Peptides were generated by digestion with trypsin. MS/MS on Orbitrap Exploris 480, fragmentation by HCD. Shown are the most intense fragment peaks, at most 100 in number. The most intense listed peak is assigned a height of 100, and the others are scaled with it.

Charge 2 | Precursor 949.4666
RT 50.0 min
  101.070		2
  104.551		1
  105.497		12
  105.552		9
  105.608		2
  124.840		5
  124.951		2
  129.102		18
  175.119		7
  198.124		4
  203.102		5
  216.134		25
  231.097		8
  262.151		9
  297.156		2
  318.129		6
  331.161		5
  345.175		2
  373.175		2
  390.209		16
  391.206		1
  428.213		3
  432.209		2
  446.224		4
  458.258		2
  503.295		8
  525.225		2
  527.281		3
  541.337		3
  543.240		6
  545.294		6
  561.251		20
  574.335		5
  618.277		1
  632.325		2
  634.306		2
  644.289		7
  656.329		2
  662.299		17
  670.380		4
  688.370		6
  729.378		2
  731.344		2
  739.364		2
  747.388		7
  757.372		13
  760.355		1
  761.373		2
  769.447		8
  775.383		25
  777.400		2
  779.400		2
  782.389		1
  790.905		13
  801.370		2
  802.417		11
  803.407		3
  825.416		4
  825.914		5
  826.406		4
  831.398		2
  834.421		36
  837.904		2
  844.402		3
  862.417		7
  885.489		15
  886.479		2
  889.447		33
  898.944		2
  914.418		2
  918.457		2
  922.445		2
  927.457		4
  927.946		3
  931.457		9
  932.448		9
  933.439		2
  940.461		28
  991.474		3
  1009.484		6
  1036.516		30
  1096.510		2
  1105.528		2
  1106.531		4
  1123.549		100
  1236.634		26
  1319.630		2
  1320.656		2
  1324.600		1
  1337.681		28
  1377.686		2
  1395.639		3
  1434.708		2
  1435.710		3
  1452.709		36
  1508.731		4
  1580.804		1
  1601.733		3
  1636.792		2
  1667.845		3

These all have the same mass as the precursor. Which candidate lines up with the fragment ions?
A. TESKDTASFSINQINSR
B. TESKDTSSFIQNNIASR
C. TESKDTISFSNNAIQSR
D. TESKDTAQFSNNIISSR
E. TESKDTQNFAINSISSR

(C)

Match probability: 0.99
What each peak is:
- 101.070: Q immonium
- 175.119: y1
- 198.124: int(SK-H2O)
- 203.102: a2
- 216.134: int(SK)
- 231.097: b2
- 262.151: y2
- 318.129: b3
- 331.161: int(SKD)
- 345.175: int(ESK)
- 390.209: y3
- 428.213: b4-H2O
- 432.209: int(SKDT)
- 446.224: b4
- 458.258: int(KDTI)
- 503.295: y4
- 543.240: b5-H2O
- 561.251: b5
- 574.335: y5
- 634.306: a6
- 644.289: b6-H2O
- 662.299: b6
- 688.370: y6
- 747.388: a7
- 757.372: b7-H2O
- 775.383: b7
- 782.389: y14-NH3++
- 790.905: y14++
- 802.417: y7
- 825.416: y15-H2O++
- 825.914: y15-NH3++
- 834.421: y15++
- 844.402: b8-H2O
- 862.417: b8
- 889.447: y8
- 898.944: y16++
- 940.461: precursor-H2O++
- 991.474: b9-H2O
- 1009.484: b9
- 1036.516: y9
- 1096.510: b10
- 1106.531: y10-NH3
- 1123.549: y10
- 1236.634: y11
- 1320.656: y12-NH3
- 1324.600: b12
- 1337.681: y12
- 1395.639: b13
- 1434.708: y13-H2O
- 1435.710: y13-H2O isotope
- 1452.709: y13
- 1508.731: b14
- 1580.804: y14
- 1636.792: b15
- 1667.845: y15